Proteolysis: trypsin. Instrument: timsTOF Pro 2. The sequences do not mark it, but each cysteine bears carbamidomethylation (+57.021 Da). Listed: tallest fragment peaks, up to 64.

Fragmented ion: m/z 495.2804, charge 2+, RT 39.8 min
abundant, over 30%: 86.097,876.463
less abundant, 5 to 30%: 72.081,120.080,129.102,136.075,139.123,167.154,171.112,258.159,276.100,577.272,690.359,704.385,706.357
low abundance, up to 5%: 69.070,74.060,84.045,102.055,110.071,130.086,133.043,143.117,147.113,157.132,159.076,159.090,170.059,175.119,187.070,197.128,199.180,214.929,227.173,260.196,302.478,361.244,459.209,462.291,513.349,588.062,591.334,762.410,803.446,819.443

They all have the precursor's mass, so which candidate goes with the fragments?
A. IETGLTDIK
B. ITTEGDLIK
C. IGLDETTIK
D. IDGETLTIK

(C)
Count the b and y ions that match: 3 for A, 3 for B, 9 for C and 4 for D.

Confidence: high, 99%
What each peak is: 74.060 -> imm. T, 84.045 -> imm. E-H2O, 86.097 -> imm. L/I, 102.055 -> imm. E, 129.102 -> y1-H2O, 130.086 -> y1-NH3, 143.117 -> a2, 147.113 -> y1, 171.112 -> b2, 260.196 -> y2, 361.244 -> y3, 459.209 -> int. LDET, 462.291 -> y4, 591.334 -> y5, 706.357 -> y6, 819.443 -> y7, 876.463 -> y8